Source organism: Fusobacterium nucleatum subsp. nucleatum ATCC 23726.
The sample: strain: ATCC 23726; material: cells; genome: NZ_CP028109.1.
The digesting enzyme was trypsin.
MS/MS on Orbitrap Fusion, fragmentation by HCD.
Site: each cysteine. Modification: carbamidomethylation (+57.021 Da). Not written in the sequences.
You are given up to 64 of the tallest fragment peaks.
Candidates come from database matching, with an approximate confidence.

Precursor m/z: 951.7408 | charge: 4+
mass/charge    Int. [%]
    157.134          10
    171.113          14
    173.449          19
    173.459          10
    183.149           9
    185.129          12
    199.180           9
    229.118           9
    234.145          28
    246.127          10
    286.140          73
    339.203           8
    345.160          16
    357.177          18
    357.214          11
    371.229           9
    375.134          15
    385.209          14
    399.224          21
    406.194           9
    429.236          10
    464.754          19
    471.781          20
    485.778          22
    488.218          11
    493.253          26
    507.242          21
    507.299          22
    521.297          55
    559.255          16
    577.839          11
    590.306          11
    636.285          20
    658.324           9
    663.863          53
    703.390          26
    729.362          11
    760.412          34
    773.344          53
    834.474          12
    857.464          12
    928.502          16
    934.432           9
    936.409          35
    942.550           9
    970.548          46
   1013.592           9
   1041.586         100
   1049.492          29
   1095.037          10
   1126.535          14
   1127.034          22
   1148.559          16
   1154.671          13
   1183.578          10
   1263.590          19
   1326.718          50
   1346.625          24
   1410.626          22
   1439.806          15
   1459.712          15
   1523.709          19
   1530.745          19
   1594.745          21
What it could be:
#1 LGANHPIGPLALGDLIGLDVCLAIM(ox)DVLYHETGDSK | confident, 99%
Modifications: oxidation on M25 | Bonds covered: 25 of 35 | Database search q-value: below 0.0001 | Protein: 3-hydroxyacyl-CoA dehydrogenase, NAD binding domain protein (hbd, D5RAC0) | Position in protein: 215-250 | Species: Fusobacterium nucleatum | Residues whose order the peaks leave open: L1-G2, A3-H5, G13-D14, G17-V20, C21-L22, G33-D34, S35-K36
What each peak is:
157.13 internal LA-CO
171.11 b2
185.13 internal LA
229.12 internal DL
234.15 y2
286.14 internal LGD
339.20 internal GPLA
345.16 internal CLA
357.18 internal ALGD
375.13 internal DVC
385.21 internal GLDV
399.22 internal LGDL
406.19 y4
429.24 b9^2
485.78 b10^2
488.22 internal LDVC
493.25 b5
507.24 y5
521.30 b11^2
577.84 b12^2
590.31 b6
636.29 y6
663.86 b14^2
703.39 b7
760.41 b8
773.34 y7
857.46 b9
934.43 y16^2
936.41 y8
942.55 a10
970.55 b10
1013.59 a11
1041.59 b11
1049.49 y9
1126.54 y20^2
1127.03 y20^2 iso1
1148.56 y10
1154.67 b12
1263.59 y11
1326.72 b14
1346.63 y12-CH4SO
1410.63 y12
1439.81 b15
1459.71 y13-CH4SO
1523.71 y13
1530.75 y14-CH4SO
1594.75 y14